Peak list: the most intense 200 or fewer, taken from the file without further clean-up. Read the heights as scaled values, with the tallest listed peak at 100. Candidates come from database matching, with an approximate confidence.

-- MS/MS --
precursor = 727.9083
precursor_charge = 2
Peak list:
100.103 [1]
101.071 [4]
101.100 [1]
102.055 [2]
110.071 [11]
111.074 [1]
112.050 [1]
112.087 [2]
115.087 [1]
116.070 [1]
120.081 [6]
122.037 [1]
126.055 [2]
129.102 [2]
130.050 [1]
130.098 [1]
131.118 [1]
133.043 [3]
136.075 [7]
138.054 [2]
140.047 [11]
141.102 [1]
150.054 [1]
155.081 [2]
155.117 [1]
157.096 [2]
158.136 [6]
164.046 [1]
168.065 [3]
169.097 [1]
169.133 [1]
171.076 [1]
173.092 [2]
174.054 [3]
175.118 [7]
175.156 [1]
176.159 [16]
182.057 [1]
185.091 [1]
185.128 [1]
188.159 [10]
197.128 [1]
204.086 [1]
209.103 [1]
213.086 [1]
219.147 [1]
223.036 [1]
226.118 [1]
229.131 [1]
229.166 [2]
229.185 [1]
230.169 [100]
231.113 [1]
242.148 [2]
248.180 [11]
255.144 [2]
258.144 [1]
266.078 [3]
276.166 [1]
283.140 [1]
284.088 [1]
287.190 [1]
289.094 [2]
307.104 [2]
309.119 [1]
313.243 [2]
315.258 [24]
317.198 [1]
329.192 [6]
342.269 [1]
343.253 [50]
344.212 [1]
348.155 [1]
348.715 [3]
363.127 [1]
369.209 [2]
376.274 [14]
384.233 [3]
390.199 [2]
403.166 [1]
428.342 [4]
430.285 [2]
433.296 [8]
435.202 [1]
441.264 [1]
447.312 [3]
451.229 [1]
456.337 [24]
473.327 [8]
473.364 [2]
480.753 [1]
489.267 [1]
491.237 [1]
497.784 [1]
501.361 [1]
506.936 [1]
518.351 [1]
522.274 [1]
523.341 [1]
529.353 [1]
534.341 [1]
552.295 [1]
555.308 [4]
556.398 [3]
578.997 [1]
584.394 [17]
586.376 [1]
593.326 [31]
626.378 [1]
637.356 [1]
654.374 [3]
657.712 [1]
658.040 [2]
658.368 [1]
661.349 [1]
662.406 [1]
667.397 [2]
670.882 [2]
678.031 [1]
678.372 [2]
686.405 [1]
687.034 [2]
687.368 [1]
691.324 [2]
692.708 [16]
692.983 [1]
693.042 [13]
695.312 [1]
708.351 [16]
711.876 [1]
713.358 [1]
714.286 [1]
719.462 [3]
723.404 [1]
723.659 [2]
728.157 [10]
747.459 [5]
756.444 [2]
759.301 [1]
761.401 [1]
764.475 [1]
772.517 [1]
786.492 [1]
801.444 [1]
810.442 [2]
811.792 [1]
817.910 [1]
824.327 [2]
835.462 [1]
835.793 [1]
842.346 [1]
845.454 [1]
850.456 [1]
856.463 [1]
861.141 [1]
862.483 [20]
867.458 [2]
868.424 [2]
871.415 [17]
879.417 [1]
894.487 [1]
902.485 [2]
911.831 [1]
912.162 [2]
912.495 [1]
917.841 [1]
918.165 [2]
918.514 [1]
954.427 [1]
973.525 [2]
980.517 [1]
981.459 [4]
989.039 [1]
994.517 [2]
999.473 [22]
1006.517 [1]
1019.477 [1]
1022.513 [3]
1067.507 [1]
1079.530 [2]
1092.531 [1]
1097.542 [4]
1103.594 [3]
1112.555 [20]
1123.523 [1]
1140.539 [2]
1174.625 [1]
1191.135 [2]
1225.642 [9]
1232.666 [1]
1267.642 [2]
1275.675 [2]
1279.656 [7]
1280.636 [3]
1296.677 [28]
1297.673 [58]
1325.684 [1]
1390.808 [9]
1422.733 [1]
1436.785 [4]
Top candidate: [TMT6plex]-LIQYDC[Carbamidomethyl]GK[TMT6plex] (0.99)
Mods: a TMT 6/10/11-plex tag on the N-terminus, carbamidomethylation on C6 and a TMT 6/10/11-plex tag on K8
Elemental formula: C59[13C]8H109N13[15N]2O18S
Calculated mass: 1453.8005 Da
Taxon: Nematostella vectensis
Observed mass: 1453.802 Da
Order not shown by the fragments: none
Fragment ions:
  376.274 y1
  433.296 y2
  593.326 y3
  708.351 y4
  871.415 y5
  999.473 y6
  1112.555 y7
  343.253 b1
  456.337 b2
  584.394 b3
  747.459 b4
  862.483 b5
  1022.513 b6
  1079.530 b7
  691.324 y4-NH3
  981.459 y6-H2O
  491.237 y6-H2O^2
  845.454 b5-NH3
  315.258 a1
  428.342 a2
  556.398 a3
  719.462 a4
  994.517 a6
  101.071 Q immonium
  133.043 C(cam) immonium
  136.075 Y immonium
  230.169 tag ion

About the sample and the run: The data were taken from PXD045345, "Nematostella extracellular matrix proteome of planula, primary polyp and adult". The sample was sourced from Nematostella vectensis. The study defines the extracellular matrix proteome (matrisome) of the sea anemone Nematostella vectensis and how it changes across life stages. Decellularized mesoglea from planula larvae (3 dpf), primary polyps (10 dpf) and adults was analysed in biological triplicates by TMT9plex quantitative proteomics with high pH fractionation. Conditions of this sample: material: decellularized mesoglea (extracellular matrix). Peptides were generated by digestion with trypsin. The data come from Q Exactive.